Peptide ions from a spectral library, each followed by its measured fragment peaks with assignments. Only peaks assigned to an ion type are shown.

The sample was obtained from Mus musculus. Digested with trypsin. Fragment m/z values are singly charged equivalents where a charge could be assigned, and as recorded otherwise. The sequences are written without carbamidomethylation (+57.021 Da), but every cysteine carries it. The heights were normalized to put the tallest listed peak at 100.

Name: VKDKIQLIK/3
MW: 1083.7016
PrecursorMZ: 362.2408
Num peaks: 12
101.0714 6 Imm-Q
129.1023 100 y1-18
130.0864 27 y1-17
147.1128 45 y1
187.1441 24 y3(2+)
260.1968 9 y2
373.2800 5 y3
484.8116 6 y8-17(2+)
501.3383 6 y4
614.4258 12 y5
857.5445 19 y7
985.6426 21 y8
ID confidence: 0.99

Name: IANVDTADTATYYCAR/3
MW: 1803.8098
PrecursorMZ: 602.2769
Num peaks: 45
136.0756 60 Imm-Y
145.0972 6 int. TA-28
157.1334 25 a2
173.0920 7 int. TA
175.1188 15 y1
185.1284 22 b2
186.0879 10 int. AN
186.1232 17 int. NV-28
189.0867 5 int. DT-28
199.0710 9 int. DT-18
214.1191 8 int. NV
217.0816 8 int. DT
237.1232 17 int. TY-28
246.1551 7 y2
265.1186 4 int. TY
270.1092 9 int. DTA-18
288.1200 7 int. DTA
299.1710 19 b3
324.0990 4 int. YC
329.1439 4 int. NVD
370.2461 8 a4
389.1614 8 y3-17
398.2414 7 b4
403.1469 4 int. DTAD
406.1856 30 y3
513.2691 5 b5
552.2264 6 y4-17
569.2497 100 y4
597.2909 3 b6-17
614.3164 7 b6
668.3281 4 b7-17
685.3526 5 b7
732.3129 72 y5
800.3757 10 b8
833.3612 84 y6
883.4083 9 b9-18
886.3785 12 y7-18
901.4189 5 b9
904.3946 22 y7
987.4330 15 y8-18
1005.4448 6 y8
1102.4656 18 y9-18
1120.4697 4 y9
1173.5009 9 y10-18
1389.5582 7 y12-18
ID confidence: 0.99

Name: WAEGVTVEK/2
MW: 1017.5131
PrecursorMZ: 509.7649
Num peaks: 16
102.0552 18 Imm-E
129.1021 98 y1-18
130.0862 42 y1-17
147.1125 56 y1
159.0911 100 Imm-W
230.1292 26 a2
258.1470 24 y2-18
276.1557 13 y2
375.2258 13 y3
476.2722 22 y4
501.2515 11 precursor-17(2+)
575.3376 20 y5
632.3619 28 y6
743.3998 21 y7-18
761.4031 45 y7
832.4413 61 y8
ID confidence: 0.99

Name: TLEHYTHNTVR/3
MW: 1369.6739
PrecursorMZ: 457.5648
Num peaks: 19
102.0553 84 Imm-E
110.0715 71 Imm-H
112.0870 10 Imm-R-17
136.0759 19 Imm-Y
175.1191 66 y1
187.1441 100 a2
197.1284 16 b2-18
215.1391 17 b2
343.1714 14 y8(3+)
375.2343 11 y3
454.2021 18 int. THNT
489.2785 31 y4
514.2570 45 y8(2+)
626.3154 26 y10-18(2+)
626.3402 11 y5
727.3839 41 y6
890.4477 53 y7
1138.5376 34 y9-18
1156.5417 21 y9
ID confidence: 0.99